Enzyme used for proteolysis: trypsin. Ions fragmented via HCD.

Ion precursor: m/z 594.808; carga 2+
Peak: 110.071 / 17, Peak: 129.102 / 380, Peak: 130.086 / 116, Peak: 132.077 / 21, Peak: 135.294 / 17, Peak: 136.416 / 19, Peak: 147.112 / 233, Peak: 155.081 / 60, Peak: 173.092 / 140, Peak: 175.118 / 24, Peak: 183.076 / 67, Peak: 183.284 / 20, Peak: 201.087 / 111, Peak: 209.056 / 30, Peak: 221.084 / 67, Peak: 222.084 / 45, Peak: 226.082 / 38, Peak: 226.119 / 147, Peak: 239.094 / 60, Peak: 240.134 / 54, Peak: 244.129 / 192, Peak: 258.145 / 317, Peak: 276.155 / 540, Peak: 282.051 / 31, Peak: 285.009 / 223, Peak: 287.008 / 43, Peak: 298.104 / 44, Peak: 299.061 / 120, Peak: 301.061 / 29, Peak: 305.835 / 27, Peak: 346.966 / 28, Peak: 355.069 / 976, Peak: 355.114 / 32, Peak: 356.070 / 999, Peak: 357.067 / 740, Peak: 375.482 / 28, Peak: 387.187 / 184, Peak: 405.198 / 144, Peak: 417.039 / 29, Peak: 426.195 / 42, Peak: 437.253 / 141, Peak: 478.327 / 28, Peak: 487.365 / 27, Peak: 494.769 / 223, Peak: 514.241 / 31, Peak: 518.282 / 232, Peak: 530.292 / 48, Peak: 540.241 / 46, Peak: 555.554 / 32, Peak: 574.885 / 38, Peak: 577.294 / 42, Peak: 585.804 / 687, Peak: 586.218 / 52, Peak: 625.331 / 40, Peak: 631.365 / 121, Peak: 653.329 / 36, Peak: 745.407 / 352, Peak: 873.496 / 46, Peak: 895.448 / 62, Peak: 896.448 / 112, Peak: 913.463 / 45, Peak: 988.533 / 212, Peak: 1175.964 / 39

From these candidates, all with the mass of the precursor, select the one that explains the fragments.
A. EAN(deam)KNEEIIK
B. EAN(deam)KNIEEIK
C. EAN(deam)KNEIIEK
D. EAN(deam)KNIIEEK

D, namely EAN(deam)KNIIEEK. The b and y ion matches total 9 for A, 10 for B, 11 for C and 13 for D.

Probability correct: 99%
Peak labels:
| m/z | ion |
|---|---|
| 129.102 | y1-H2O |
| 130.086 | y1-NH3 |
| 147.112 | y1 |
| 173.092 | a2 |
| 183.076 | b2-H2O |
| 201.087 | b2 |
| 244.129 | int(N(deam)K) |
| 258.145 | y2-H2O |
| 276.155 | y2 |
| 298.104 | b3-H2O |
| 387.187 | y3-H2O |
| 405.198 | y3 |
| 426.195 | b4-H2O |
| 437.253 | y7++ |
| 494.769 | y8++ |
| 518.282 | y4 |
| 530.292 | y9++ |
| 540.241 | b5-H2O |
| 585.804 | precursor-H2O++ |
| 631.365 | y5 |
| 653.329 | b6-H2O |
| 745.407 | y6 |
| 873.496 | y7 |
| 895.448 | b8-H2O |
| 913.463 | b8 |
| 988.533 | y8 |